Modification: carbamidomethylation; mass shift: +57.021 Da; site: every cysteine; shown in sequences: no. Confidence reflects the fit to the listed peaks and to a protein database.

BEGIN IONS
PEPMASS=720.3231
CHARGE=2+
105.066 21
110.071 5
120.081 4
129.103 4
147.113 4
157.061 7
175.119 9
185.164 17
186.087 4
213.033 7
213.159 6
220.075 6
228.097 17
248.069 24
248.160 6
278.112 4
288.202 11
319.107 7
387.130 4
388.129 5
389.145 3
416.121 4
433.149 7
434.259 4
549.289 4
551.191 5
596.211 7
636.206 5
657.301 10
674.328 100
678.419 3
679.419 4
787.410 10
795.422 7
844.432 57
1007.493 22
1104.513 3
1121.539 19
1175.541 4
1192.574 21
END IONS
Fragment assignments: 175.119 y1 +R, 288.202 y2 +L, 674.328 y5 +PCE, 787.410 y6 +I, 844.432 y7 +G, 1007.493 y8 +Y, 1121.539 y9 +N, 1192.574 y10 +A, 248.069 b2 +SC, 319.107 b3 +A, 433.149 b4 +N, 596.211 b5 +Y, 657.301 y5-NH3, 1104.513 y9-NH3, 1175.541 y10-NH3, 416.121 b4-NH3, 636.206 b6-NH3, 220.075 a2, 186.087 internal AN, 278.112 internal NY, 387.130 internal PCE
Assignment: SCANYGIPCELR
Est. probability: 0.99
Modified residues: only the fixed ones; Formula: C59H94N18O20S2; Intensity explained: 72%; Cleavages seen: 8 of 11; Neutral mass: 1438.632 Da

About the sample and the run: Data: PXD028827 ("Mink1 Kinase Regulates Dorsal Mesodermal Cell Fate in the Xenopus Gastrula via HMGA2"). The origin of the sample is Xenopus tropicalis. Experimental condition: material: whole embryo lysate, soluble fraction; genotype: mink1 crispant; treatment: Cas9 with mink1 sgRNA injection; time: stage 12. Instrument for these spectra: LTQ Orbitrap Elite.